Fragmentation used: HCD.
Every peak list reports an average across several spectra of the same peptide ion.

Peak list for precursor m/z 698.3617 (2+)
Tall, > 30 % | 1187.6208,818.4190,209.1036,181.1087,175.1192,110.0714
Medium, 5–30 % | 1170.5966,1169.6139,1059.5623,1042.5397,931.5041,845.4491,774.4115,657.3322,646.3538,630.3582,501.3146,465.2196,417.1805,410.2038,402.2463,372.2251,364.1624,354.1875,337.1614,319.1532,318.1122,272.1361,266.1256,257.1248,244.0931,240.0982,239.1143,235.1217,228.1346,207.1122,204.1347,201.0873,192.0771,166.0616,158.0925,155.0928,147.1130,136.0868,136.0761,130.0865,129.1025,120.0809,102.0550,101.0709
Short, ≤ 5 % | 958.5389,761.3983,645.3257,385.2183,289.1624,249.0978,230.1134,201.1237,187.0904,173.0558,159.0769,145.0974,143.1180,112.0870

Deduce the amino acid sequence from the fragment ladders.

The 2+ precursor ion, m/z 698.3617, has neutral mass 1394.709 Da.

From the C-terminus, the y series, with water plus one proton (19.018) as its origin:
y1 175.1192: +156.1014 = R
y2 289.1624: +114.0432 = N
y3 402.2463: +113.0839 = L/I
y4 501.3146: +99.0683 = V
y5 630.3582: +129.0436 = E
y6 761.3983: +131.0401 = M
y7 818.4190: +57.0207 = G
y8 931.5041: +113.0851 = L/I
y9 1059.5623: +128.0582 = Q
y10 1187.6208: +128.0585 = Q
From the final y ion to the full peptide (MH+): 208.10 = maybe A + H; order not shown

b ladder (N-terminus first), start = proton (1.007):
b2 209.1036: +208.0963 = maybe A + H; order not shown
b3 337.1614: +128.0578 = Q
b4 465.2196: +128.0582 = Q

From these steps alone: [208.0963]QQLGMEVLNR. L = Leu or Ile.

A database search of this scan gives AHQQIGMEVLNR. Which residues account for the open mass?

The gap of 208.0963 is AH, calculated 208.096.
Calculated mass 1394.709 Da; observed 1394.709 Da.

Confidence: near certain
Fragment matches: y1 at 175.1192, y2 at 289.1624, y3 at 402.2463, y4 at 501.3146, y5 at 630.3582, y6 at 761.3983, y7 at 818.4190, y8 at 931.5041, y9 at 1059.5623, y10 at 1187.6208, b2 at 209.1036, b3 at 337.1614, b4 at 465.2196, y1-NH3 at 158.0925, y2-NH3 at 272.1361, y3-NH3 at 385.2183, y9-NH3 at 1042.5397, y10-H2O at 1169.6139, y10-NH3 at 1170.5966, b3-H2O at 319.1532, a2 at 181.1087, LN internal at 228.1346, QQ internal at 257.1248, HQ internal at 266.1256, GME internal at 318.1122, GMEV internal at 417.1805, immonium Q at 101.0709, immonium E at 102.0550, immonium H at 110.0714, immonium R-NH3 at 112.0870